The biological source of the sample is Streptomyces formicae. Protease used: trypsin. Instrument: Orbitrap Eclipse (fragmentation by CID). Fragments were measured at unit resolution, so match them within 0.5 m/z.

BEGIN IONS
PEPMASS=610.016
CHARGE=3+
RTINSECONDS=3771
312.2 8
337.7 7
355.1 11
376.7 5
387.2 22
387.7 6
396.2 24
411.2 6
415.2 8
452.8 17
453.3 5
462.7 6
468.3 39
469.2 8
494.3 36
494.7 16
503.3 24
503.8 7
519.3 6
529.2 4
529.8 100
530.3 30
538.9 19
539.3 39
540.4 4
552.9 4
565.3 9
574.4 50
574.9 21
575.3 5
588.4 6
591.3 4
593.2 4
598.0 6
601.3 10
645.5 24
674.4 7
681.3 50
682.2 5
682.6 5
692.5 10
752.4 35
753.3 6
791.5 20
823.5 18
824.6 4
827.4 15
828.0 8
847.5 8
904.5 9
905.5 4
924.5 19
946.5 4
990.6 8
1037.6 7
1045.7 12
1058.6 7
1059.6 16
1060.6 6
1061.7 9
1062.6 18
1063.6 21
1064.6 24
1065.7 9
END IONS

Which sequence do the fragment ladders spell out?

The neutral mass of the precursor (m/z 610.016, 3+) is 1827.026 Da.

y series, C-terminal residue first, counted from water plus a proton (19.018):
y2 312.2: +293.2 = a gap consistent with H + R
y3 411.2: +99.0 = V
y4 468.3: +57.1 = G
y5 539.3: +71.0 = A
y7 681.3: +142.0 = maybe A + A
y8 752.4: +71.1 = A
y9 823.5: +71.1 = A
y10 924.5: +101.0 = T
y11 1037.6: +113.1 = L/I
The gap from the last y ion to the whole peptide (MH+) is 790.4, which corresponds to a gap that this step does not resolve

b series, reading in from the N-terminus, initial value a proton (1.007):
b(n) 591.3: +590.3 = a gap that this step does not resolve
b(n) 692.5: +101.2 = T
b(n) 791.5: +99.0 = V
b(n) 904.5: +113.0 = L/I

Result: [590.3]TVLTAA[142.0]AGV[293.2], incomplete where a mass is shown. Read L as L or I.

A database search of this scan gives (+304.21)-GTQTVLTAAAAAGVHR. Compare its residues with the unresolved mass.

(+304.21)-GTQ weighs 590.335, for the gap of 590.3.
AA weighs 142.074, for the gap of 142.0.
HR weighs 293.160, for the gap of 293.2.
Peptide mass: 1827.029 Da (calculated).

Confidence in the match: 0.99
Interpreted peaks:
312.2  y2
411.2  y3
468.3  y4
539.3  y5
681.3  y7
752.4  y8
376.7  y8++
823.5  y9
924.5  y10
462.7  y10++
1037.6  y11
519.3  y11++
591.3  b3
692.5  b4
791.5  b5
396.2  b5++
904.5  b6
452.8  b6++
503.3  b7++
538.9  b8++
574.4  b9++
645.5  b11++
827.4  b15++
1058.6  b8-H2O
1059.6  b8-NH3
529.8  b8-H2O++
565.3  b9-H2O++
469.2  y4 isotope
540.4  y5 isotope
682.2  y7 isotope
753.3  y8 isotope
824.6  y9 isotope
905.5  b6 isotope
1060.6  b8-NH3 isotope